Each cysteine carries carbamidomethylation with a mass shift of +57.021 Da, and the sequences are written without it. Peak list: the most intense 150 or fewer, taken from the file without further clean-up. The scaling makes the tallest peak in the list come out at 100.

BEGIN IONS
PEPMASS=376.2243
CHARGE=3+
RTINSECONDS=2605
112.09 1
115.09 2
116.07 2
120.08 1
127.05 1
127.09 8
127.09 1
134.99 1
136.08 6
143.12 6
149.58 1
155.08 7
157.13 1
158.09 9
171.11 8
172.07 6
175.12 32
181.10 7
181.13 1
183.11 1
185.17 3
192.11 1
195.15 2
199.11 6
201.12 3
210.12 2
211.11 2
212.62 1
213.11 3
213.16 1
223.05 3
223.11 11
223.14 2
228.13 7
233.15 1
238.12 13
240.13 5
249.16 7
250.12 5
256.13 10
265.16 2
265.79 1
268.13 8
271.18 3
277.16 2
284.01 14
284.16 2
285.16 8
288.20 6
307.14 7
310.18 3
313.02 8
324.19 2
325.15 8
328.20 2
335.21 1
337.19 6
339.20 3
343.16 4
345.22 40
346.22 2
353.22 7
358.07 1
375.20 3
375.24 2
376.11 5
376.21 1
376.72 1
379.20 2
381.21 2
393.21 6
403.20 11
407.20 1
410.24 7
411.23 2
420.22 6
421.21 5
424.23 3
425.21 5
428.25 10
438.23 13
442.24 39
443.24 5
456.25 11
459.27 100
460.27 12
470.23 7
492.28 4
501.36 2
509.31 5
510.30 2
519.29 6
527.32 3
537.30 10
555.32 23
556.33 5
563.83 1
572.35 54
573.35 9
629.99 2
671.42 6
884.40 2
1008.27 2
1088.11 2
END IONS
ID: GPTSLVLNGIR (0.99)
PTMs: none; Elemental formula: C49H87N15O15; Share of listed intensity explained: 65%; Protein match: Zona pellucida-like domain-containing protein 1 (ZPLD1, Q8TCW7); Position in protein: 400-410; Stretches of unproven order: G1-P2
Labelled peaks:
- y1 +R, 175.12
- y2 +I, 288.20
- y3 +G, 345.22
- y4 +N, 459.27
- y5 +L, 572.35
- y6 +V, 671.42
- b2 +GP, 155.08
- b3 +T, 256.13
- b4 +S, 343.16
- b5 +L, 456.25
- y1-NH3, 158.09
- y2-NH3, 271.18
- y3-NH3, 328.20
- y4-NH3, 442.24
- b3-H2O, 238.12
- b4-H2O, 325.15
- b5-H2O, 438.23
- b6-H2O, 537.30
- a2, 127.09
- a3, 228.13
- a5, 428.25
- prec^2, 563.83
- int(GI-CO), 143.12
- int(GI), 171.11
- int(NG), 172.07
- int(PT-H2O), 181.10
- int(SL-H2O), 183.11
- int(LV-CO), 185.17
- int(PT), 199.11
- int(SL), 201.12
- int(LV), 213.16
- int(LNG), 285.16
- Imm-R-NH3, 112.09
- y3+i, 346.22
- y4-NH3+i, 443.24
- y4+i, 460.27
- y5+i, 573.35

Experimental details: The sample was prepared from Homo sapiens. Cleavage enzyme: trypsin. These are HCD spectra.